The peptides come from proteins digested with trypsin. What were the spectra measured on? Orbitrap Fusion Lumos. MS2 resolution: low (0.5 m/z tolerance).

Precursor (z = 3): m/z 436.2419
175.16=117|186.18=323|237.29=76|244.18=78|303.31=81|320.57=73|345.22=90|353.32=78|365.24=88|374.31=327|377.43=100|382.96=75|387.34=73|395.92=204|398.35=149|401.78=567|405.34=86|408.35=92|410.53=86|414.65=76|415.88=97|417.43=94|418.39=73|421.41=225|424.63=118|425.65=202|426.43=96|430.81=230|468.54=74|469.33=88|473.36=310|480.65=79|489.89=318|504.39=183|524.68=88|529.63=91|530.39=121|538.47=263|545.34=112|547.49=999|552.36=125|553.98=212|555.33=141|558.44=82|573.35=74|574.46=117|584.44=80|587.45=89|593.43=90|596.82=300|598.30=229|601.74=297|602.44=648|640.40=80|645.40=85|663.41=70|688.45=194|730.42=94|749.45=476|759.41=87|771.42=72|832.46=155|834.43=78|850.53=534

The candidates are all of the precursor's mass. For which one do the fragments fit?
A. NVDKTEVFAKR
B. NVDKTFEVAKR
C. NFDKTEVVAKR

Answer: B, NVDKTFEVAKR.

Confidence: 0.99
Fragment annotation: 175.16 y1, 303.31 y2, 374.31 y3, 473.36 y4, 237.29 y4++, 602.44 y5, 749.45 y6, 850.53 y7, 489.89 y8++, 547.49 y9++, 596.82 y10++, 353.32 b6++, 834.43 b7, 584.44 y5-H2O, 186.18 a2